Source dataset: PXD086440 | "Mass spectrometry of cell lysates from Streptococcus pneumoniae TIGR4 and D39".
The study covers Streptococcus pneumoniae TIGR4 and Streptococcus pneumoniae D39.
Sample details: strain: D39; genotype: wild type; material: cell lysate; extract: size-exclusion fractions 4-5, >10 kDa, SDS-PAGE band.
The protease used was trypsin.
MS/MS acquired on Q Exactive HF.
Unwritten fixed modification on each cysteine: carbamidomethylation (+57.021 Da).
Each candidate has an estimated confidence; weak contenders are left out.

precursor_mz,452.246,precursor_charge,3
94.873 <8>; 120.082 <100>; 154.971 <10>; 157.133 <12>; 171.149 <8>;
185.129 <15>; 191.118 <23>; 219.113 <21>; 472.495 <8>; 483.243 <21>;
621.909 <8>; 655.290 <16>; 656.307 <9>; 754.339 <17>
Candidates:
- FAALVVVGDHNGR 0.90
Calculated mass: 1353.7153 Da; From protein: Small ribosomal subunit protein uS5 (rpsE, Q04ML9); Location: 32-44; Organism: Streptococcus pneumoniae; Observed mass: 1353.716 Da; Order not shown by the fragments: F1-A2, A3-V7, G8-D9, H10-R13
Peaks accounted for:
94.873 <8> [?]; 120.082 <100> [imm. F]; 154.971 <10> [?]; 157.133 <12> [int AL-CO]; 171.149 <8> [?];
185.129 <15> [int AL]; 191.118 <23> [a2]; 219.113 <21> [b2]; 472.495 <8> [?]; 483.243 <21> [y4];
621.909 <8> [?]; 655.290 <16> [y6]; 656.307 <9> [?]; 754.339 <17> [?]